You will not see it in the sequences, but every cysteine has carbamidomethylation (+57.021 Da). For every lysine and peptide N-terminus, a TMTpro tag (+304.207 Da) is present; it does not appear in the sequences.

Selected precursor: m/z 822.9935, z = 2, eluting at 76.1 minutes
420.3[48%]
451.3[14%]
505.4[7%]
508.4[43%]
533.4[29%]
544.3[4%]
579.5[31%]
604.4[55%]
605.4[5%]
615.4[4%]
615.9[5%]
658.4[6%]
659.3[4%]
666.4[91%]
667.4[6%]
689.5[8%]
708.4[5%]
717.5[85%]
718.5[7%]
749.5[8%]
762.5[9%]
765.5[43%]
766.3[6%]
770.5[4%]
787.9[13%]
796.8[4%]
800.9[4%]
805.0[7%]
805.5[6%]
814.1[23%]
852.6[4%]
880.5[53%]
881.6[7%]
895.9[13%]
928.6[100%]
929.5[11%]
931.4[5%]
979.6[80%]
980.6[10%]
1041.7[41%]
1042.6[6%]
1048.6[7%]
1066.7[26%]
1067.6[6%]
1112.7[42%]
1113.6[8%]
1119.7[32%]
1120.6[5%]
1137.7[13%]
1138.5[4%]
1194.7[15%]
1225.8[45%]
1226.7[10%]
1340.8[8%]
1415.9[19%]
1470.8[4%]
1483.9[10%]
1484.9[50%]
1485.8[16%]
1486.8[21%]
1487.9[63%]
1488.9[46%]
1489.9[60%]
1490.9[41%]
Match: DIAIYVSAGK
Probability correct: 99%
Could also be: none in contention
Modifications: only the fixed ones; Theoretical neutral mass: 1643.9744 Da; Source protein: ATP phosphoribosyltransferase (hisG, A0A291Q3Y4); Protein positions: 52-61; Species: Streptomyces formicae; Observed mass: 1643.972 Da; Stretches of unproven order: none
Peak identities: b1 at 420.3; y1 at 451.3; a2 at 505.4; y2 at 508.4; b2 at 533.4; y3 at 579.5; b3 at 604.4; b3 M+1 at 605.4; y4 at 666.4; y4 M+1 at 667.4; a4 at 689.5; b4 at 717.5; b4 M+1 at 718.5; y5 at 765.5; y5 M+1 at 766.3; precursor-H2O 2+ at 814.1; a5 at 852.6; b5 at 880.5; b5 M+1 at 881.6; y6 at 928.6; y6 M+1 at 929.5; b6 at 979.6; b6 M+1 at 980.6; y7 at 1041.7; y7 M+1 at 1042.6; b7-H2O at 1048.6; b7 at 1066.7; b7 M+1 at 1067.6; y8 at 1112.7; y8 M+1 at 1113.6; b8-H2O at 1119.7; b8-H2O M+1 at 1120.6; b8 at 1137.7; b8 M+1 at 1138.5; b9 at 1194.7; y9 at 1225.8; y9 M+1 at 1226.7

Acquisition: This one is from Streptomyces formicae. Experimental condition: material: whole-cell biomass; medium: SFM agar; time: 5 days growth. Protein digestion was performed with trypsin. Instrument used: Orbitrap Eclipse. Fragmentation used: CID. The fragment scans are low resolution (about ±0.5 m/z).